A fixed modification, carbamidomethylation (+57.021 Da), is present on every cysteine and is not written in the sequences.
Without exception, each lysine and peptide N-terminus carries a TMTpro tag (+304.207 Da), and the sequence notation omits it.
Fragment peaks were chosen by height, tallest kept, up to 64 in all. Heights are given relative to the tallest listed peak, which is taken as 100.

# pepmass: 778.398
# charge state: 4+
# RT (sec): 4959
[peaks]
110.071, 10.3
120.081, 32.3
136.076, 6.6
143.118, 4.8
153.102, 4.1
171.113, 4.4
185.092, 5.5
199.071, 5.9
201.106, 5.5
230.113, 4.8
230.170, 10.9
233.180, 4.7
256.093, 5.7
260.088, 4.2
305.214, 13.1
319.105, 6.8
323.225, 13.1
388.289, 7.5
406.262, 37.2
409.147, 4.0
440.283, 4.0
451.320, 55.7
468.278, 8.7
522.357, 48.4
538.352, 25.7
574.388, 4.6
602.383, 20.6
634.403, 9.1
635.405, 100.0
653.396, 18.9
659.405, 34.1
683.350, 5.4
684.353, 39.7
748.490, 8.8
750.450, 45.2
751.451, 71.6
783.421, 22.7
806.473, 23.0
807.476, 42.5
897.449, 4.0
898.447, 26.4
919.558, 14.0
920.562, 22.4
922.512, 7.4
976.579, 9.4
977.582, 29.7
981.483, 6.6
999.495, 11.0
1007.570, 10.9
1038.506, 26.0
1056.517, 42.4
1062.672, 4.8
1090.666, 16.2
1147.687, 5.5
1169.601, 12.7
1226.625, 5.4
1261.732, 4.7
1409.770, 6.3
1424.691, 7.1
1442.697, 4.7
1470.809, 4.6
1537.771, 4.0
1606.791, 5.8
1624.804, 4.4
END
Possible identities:
1. YTDVDTGLGTDLSMTTQSGDLPSK (99%)
PTMs: only the fixed ones
Elemental formula: C120[13C]14H218N28[15N]4O49S
Calculated monoisotopic mass: 3109.5622 Da
Intensity explained: 44%
Order not fixed by the main ion series: T2-D3, T10-D11, L12-Q17, S18-D20
Annotation: 451.320: y1; 538.352: y2; 635.405: y3; 748.490: y4; 1007.570: y7; 468.278: b1; 684.353: b3; 783.421: b4; 898.447: b5; 999.495: b6; 1056.517: b7; 1169.601: b8; 1226.625: b9; 1442.697: b11; 981.483: b6-H2O; 1038.506: b7-H2O; 1424.691: b11-H2O; 1537.771: b12-H2O; 1624.804: b13-H2O; 440.283: a1; 143.118: internal GL-CO; 171.113: internal GL; 185.092: internal PS; 230.113: internal TQ; 260.088: internal SGD; 136.076: immonium Y; 305.214: tag ion

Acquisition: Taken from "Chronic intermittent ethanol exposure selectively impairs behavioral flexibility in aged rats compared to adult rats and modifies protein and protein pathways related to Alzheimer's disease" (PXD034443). Organism: Rattus norvegicus. The protein sample was treated with trypsin for digestion. Run on Q Exactive HF.